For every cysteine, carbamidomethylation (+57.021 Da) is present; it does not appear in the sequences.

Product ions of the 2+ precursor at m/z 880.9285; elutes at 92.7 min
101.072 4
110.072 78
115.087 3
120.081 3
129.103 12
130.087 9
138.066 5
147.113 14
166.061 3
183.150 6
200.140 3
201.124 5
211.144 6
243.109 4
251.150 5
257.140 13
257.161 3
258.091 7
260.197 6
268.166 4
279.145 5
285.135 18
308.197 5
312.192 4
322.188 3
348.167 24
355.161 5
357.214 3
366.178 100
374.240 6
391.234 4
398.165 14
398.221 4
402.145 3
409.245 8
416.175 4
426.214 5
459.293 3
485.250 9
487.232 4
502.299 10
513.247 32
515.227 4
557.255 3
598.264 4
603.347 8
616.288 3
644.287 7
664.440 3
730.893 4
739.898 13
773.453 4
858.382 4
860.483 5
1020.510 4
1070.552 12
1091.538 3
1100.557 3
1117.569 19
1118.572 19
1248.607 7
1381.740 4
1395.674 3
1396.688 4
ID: DIHFMPCSGLTGANLK
Chance of being right: 65%
Alternatives: DIHFMPCSGLTGANIK 35%
I/L variants: identical fragment masses.
Peak labels (best match):
* 110.072 = H immonium
* 120.081 = F immonium
* 129.103 = y1-H2O
* 130.087 = y1-NH3
* 147.113 = y1
* 201.124 = a2
* 243.109 = GAN internal
* 251.150 = IH internal
* 257.140 = HF-CO internal
* 258.091 = PC internal
* 260.197 = y2
* 285.135 = HF internal
* 348.167 = b3-H2O
* 357.214 = y3-NH3
* 366.178 = b3
* 374.240 = y3
* 398.221 = IHF internal
* 402.145 = PCSG internal
* 416.175 = HFM internal
* 485.250 = a4
* 502.299 = y5
* 513.247 = b4
* 515.227 = PCSGL internal
* 603.347 = y6
* 616.288 = a5
* 644.287 = b5
* 773.453 = y8
* 860.483 = y9
* 1020.510 = y10
* 1117.569 = y11
* 1118.572 = y11 M+1
* 1248.607 = y12
* 1395.674 = y13
* 1396.688 = y13 M+1

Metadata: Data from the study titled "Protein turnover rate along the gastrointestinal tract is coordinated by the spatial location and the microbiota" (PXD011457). Derived from Mus musculus. Sample details: fraction: SAX fraction pH 11. enzyme=trypsin. Fragmentation | HCD.